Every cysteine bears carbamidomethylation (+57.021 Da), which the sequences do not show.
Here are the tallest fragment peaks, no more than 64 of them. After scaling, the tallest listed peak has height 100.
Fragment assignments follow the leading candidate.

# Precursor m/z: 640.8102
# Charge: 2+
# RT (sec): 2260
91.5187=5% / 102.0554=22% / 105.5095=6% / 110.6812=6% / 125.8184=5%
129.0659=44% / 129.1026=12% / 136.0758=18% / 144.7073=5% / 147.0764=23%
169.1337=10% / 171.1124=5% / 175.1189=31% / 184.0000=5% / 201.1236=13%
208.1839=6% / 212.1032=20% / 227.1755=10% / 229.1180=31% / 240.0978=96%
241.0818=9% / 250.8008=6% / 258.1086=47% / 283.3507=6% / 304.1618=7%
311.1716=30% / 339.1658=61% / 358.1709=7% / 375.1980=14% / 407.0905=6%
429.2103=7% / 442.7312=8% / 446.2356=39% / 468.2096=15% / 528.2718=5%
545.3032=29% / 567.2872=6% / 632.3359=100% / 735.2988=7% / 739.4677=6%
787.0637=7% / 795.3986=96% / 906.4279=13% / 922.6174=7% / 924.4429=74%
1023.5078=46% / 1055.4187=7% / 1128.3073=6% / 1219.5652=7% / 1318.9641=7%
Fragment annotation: {"a_1": 102.0554, "immonium Y": 136.0758, "internal VA": 171.1124, "y_1": 175.1189, "internal VE-CO": 201.1236, "internal VE": 229.1180, "b_2-H2O": 240.0978, "b_2-NH3": 241.0818, "b_2": 258.1086, "y_2": 304.1618, "b_3-H2O": 339.1658, "y_3-NH3": 358.1709, "y_3": 375.1980, "y_4-NH3": 429.2103, "y_4": 446.2356, "b_4-H2O": 468.2096, "y_5-NH3": 528.2718, "y_5": 545.3032, "y_10-H2O^2+": 567.2872, "y_6": 632.3359, "y_7": 795.3986, "b_8": 906.4279, "y_8": 924.4429, "y_9": 1023.5078}
Sequences that fit:
#1 EQVEYSVAAER: 0.99
Calculated mass: 1279.6044 Da
Precursor mass error: +1.1 ppm
Explained intensity: 75%
Cleavages seen: 9 of 10
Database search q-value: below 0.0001
From protein: Acyl-coenzyme A thioesterase 11 (acot11a, A0A8C4D5Q0)
Measured neutral mass: 1279.606 Da

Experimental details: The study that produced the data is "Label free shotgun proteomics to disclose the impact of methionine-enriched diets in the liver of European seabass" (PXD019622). The biological source of the sample is Dicentrarchus labrax. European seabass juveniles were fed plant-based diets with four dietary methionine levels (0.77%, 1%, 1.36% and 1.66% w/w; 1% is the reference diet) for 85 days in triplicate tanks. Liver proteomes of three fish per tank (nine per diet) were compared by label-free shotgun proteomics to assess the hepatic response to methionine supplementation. The sample: material: liver; time: 85 days of feeding. Peptides were generated by digestion with trypsin. Data acquired on Q Exactive.